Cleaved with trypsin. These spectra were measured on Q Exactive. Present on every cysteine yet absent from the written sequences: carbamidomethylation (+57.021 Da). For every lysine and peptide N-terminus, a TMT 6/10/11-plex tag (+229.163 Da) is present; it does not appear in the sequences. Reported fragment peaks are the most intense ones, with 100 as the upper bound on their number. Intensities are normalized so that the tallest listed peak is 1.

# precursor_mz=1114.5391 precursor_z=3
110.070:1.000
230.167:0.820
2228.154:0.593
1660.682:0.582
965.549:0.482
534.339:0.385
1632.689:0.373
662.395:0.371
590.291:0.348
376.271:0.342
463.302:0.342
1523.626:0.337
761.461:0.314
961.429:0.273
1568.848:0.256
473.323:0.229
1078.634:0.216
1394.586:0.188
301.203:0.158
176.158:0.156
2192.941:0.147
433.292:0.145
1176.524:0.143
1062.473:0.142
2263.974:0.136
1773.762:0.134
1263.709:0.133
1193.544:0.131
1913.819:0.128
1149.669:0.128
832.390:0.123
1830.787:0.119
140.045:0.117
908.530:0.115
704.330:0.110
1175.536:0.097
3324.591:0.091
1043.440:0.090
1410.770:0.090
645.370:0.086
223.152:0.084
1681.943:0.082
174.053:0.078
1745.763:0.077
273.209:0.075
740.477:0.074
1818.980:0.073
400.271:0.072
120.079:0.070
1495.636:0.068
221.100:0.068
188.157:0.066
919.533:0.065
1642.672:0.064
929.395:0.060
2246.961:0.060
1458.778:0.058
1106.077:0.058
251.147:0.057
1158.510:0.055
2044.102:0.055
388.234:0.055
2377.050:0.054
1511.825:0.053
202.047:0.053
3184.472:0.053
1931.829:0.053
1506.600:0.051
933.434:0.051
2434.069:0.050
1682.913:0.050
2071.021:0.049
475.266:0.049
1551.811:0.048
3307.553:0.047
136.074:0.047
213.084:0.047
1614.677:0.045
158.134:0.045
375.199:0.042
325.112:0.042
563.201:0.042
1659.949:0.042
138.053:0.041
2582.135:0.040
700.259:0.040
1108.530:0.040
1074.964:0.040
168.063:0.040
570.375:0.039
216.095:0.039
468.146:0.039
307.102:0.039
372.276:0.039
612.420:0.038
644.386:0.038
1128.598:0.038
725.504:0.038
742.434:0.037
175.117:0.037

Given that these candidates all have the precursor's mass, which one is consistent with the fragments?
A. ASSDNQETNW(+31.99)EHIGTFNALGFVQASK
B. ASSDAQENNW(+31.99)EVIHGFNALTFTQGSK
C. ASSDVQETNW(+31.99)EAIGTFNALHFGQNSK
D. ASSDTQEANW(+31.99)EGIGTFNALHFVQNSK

A, that is, ASSDNQETNW(+31.99)EHIGTFNALGFVQASK.

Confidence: probable, 90%
Peak labels: 110.070 imm H | 120.079 imm F | 216.095 internal TN | 223.152 y2-H2O^2 | 230.167 cleaved tag | 251.147 internal HI | 273.209 a1 | 301.203 b1 | 375.199 internal FVQ | 376.271 y1 | 388.234 b2 | 463.302 y2 | 475.266 b3 | 534.339 y3 | 563.201 internal ETNW(+31.99) | 590.291 b4 | 644.386 y4-H2O | 645.370 y4-NH3 | 662.395 y4 | 704.330 b5 | 761.461 y5 | 832.390 b6 | 908.530 y6 | 933.434 a7 | 961.429 b7 | 965.549 y7 | 1062.473 b8 | 1078.634 y8 | 1108.530 precursor-H2O^3 | 1149.669 y9 | 1158.510 b9-H2O | 1176.524 b9 | 1263.709 y10 | 1394.586 b10 | 1410.770 y11 | 1495.636 a11 | 1506.600 b11-NH3 | 1511.825 y12 | 1523.626 b11 | 1551.811 y13-NH3 | 1568.848 y13 | 1632.689 a12 | 1642.672 b12-H2O | 1660.682 b12 | 1745.763 a13 | 1773.762 b13 | 1818.980 y15 | 1830.787 b14 | 1913.819 b15-H2O | 1931.829 b15 | 2192.941 b17 | 2246.961 b18-NH3 | 2263.974 b18 | 2377.050 b19 | 2434.069 b20